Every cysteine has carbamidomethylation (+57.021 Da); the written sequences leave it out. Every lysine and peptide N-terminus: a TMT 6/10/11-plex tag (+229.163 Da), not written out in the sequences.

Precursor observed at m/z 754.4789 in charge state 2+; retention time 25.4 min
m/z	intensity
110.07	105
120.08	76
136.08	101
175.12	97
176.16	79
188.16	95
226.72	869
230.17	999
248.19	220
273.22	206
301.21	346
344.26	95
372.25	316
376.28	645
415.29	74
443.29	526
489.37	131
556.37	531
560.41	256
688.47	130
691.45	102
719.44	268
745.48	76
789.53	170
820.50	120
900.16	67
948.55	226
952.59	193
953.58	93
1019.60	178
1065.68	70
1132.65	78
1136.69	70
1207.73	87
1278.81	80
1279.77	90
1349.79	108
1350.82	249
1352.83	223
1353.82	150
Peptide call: AAALYTQAIK
Conf.: 99%
Modified residues: only the fixed ones
Elemental formula: C64[13C]8H120N14[15N]2O18
Calculated monoisotopic mass: 1506.9176 Da
Mass error: +17.0 ppm
Share of listed intensity explained: 71%
Measured neutral mass: 1506.943 Da
Residues whose order the peaks leave open: none
Identified fragments:
136.08 → Imm-Y
230.17 → whole tag
273.22 → a1
301.21 → b1
344.26 → a2
372.25 → b2
376.28 → y1
415.29 → a3
443.29 → b3
489.37 → y2
556.37 → b4
560.41 → y3
688.47 → y4
691.45 → a5
719.44 → b5
745.48 → precursor-H2O++
789.53 → y5
820.50 → b6
948.55 → b7
952.59 → y6
953.58 → y6 13C
1019.60 → b8
1065.68 → y7
1132.65 → b9
1136.69 → y8
1207.73 → y9

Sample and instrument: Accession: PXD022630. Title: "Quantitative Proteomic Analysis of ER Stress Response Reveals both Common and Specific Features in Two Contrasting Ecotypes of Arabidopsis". Derived from Arabidopsis thaliana. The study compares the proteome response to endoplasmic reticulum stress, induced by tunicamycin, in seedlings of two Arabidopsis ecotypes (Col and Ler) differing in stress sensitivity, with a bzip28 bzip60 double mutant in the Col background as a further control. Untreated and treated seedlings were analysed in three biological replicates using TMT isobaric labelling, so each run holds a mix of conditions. Sample details: material: whole seedlings. Digestion was done with trypsin. The measurements used Q Exactive as the mass spectrometer and HCD for fragmentation.